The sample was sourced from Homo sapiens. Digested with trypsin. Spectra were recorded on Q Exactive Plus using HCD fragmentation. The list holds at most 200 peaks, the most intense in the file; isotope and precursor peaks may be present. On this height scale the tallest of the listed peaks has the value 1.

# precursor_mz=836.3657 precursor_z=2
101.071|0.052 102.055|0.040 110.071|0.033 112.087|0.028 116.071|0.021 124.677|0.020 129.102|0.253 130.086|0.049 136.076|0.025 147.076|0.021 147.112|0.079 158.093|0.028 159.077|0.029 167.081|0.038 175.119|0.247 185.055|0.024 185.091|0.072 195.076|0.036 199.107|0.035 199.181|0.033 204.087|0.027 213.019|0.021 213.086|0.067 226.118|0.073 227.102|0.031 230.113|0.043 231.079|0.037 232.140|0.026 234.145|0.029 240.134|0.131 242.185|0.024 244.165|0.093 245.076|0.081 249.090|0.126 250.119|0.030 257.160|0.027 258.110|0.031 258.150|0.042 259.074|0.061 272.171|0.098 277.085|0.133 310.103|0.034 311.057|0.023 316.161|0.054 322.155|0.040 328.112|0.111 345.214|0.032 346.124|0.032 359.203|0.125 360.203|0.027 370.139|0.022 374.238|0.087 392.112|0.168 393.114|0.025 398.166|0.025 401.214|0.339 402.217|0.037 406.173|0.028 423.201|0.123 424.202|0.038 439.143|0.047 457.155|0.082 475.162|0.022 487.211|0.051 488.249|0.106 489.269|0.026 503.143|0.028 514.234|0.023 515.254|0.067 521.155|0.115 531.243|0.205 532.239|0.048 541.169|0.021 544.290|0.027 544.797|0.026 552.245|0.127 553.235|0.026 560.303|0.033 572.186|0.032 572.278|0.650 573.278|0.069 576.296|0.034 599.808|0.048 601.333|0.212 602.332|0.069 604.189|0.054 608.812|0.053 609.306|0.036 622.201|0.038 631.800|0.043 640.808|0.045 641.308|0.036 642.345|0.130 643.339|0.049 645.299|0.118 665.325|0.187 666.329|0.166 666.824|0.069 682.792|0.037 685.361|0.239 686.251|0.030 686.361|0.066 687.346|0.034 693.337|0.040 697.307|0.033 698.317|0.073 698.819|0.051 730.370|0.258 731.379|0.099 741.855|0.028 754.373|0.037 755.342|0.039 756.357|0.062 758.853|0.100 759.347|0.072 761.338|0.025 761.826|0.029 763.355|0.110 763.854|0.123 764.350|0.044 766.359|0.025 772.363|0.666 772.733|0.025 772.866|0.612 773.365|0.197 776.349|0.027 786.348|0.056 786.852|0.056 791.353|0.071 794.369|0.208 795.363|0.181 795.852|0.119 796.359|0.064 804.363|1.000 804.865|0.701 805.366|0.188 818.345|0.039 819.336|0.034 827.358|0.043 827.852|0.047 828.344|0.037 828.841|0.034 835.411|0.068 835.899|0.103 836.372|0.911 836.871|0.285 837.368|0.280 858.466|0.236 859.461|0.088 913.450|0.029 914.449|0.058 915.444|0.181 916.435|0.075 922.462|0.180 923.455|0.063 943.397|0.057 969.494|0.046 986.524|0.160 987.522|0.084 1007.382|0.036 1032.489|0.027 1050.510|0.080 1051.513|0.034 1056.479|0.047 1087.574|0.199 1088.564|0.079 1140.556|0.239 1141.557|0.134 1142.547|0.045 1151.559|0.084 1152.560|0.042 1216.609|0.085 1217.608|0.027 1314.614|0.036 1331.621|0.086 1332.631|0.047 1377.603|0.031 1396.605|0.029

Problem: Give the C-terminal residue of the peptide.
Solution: Arginine, written R.

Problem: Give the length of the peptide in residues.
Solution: It contains 13 residues.

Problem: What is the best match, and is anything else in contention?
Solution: M[Oxidation]EDETQKELETM[Oxidation]R
Reliability: 99%
Not ruled out: none found

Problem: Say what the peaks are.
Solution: precursor-64^2+ at 804.36; precursor-64^2+ isotope at 804.87; y6-64 at 730.37; y1 at 175.12; y7-64 at 858.47; y5-64 at 601.33; y6 at 794.37; y9-64 at 1087.57; precursor-64^2+ 2nd isotope at 805.37; y5 at 665.33; y7 at 922.46; b3 at 392.11; y11-64^2+ at 666.33; y8-64 at 986.52; b2 at 277.09; y4 at 552.25; a2 at 249.09; y3-64 at 359.20; y3 at 423.20; b4 at 521.16; b3-64 at 328.11; y4-64 at 488.25; y6-64 isotope at 731.38; y10-64 at 1216.61; y8-64 isotope at 987.52; y9 at 1151.56; b4-64 at 457.16; y8 at 1050.51; y11^2+ at 698.32; y5-64 isotope at 602.33; b2-64 at 213.09; b2-18 at 259.07; b8-64 at 943.40; b5-18 at 604.19; y10-64^2+ at 608.81; imm(Q) at 101.07; y11^2+ isotope at 698.82; b9-64 at 1056.48; y10^2+ at 640.81; precursor-18^2+ at 827.36; y10-18^2+ at 631.80; y9 isotope at 1152.56; imm(E) at 102.06; y2 at 322.16; y3 isotope at 424.20; b5 at 622.20; b8 at 1007.38; y10^2+ isotope at 641.31; y9^2+ at 576.30; y8 isotope at 1051.51; int(DET) at 346.12; b4-18 at 503.14; y1-17 at 158.09; imm(R-17) at 112.09; y3-17 at 406.17; y6-18 at 776.35; y9-64^2+ at 544.29; y10-64 isotope at 1217.61; y9-64^2+ isotope at 544.80; b3 isotope at 393.11
Another precursor seems to contribute: KEASDPQPEEADGGLK, 2+, precursor 835.90. Ions: y1 at 147.11; y4 at 374.24; y5 at 489.27; b5 at 531.24; y6 at 560.30; y9 at 915.44; y11 at 1140.56